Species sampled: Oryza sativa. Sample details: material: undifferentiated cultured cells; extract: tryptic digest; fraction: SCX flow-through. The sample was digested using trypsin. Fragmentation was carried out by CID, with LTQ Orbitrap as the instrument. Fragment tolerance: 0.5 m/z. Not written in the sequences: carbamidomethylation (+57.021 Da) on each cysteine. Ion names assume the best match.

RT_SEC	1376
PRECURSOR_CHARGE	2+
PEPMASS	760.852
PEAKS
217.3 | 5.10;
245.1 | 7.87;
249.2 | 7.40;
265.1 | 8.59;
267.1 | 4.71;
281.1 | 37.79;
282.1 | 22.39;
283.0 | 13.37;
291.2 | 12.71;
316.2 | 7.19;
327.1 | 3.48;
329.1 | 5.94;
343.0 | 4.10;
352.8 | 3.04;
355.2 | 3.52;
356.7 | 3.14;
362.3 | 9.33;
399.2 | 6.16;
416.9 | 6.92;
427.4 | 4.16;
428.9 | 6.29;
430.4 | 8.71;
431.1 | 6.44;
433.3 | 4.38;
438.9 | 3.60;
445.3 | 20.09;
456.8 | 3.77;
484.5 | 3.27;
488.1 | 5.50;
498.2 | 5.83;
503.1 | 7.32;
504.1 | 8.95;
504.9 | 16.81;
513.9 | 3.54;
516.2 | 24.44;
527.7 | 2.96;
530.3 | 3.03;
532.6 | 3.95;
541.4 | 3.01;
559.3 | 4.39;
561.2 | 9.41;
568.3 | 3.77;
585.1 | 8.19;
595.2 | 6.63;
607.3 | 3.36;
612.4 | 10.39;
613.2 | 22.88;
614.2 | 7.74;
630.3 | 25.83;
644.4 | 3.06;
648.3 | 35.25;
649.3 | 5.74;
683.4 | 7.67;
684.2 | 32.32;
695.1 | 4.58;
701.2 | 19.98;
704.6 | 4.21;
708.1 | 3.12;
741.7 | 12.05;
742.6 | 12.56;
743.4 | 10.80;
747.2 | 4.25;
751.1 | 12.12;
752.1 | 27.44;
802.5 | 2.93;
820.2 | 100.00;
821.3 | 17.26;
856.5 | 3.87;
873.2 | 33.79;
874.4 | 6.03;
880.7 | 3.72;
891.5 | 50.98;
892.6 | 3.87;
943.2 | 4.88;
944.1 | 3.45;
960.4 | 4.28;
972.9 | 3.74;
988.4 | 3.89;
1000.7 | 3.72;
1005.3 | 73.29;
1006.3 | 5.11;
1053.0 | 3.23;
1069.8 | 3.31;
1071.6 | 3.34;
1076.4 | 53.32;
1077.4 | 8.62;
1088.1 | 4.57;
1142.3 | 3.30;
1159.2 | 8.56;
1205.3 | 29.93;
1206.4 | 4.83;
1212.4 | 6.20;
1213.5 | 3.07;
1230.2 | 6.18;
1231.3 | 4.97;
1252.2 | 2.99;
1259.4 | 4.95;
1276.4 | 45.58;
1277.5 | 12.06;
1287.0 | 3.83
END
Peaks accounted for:
291.2 y3
362.3 y4
433.3 y5
504.1 y6
561.2 y7
648.3 y8
820.2 y10
891.5 y11
1005.3 y12
1076.4 y13
1205.3 y14
1276.4 y15
245.1 b2
316.2 b3
445.3 b4
516.2 b5
701.2 b7
873.2 b9
960.4 b10
1159.2 b13
988.4 y12-NH3
498.2 b5-H2O
612.4 b6-H2O
613.2 b6-NH3
684.2 b7-NH3
1142.3 b13-NH3
1212.4 b14-H2O
488.1 a5
752.1 p-H2O(2+)
614.2 b6-NH3+i
649.3 y8+i
821.3 y10+i
892.6 y11+i
1006.3 y12+i
1077.4 y13+i
1206.4 y14+i
1277.5 y15+i
Top candidate: PFAEANAGDSGAAAGSK
Est. probability: 99%
Alternatives: none close
Molecular formula: C63H97N19O25
Calculated mass: 1519.6903 Da
Cleavage: one end was not made by the enzyme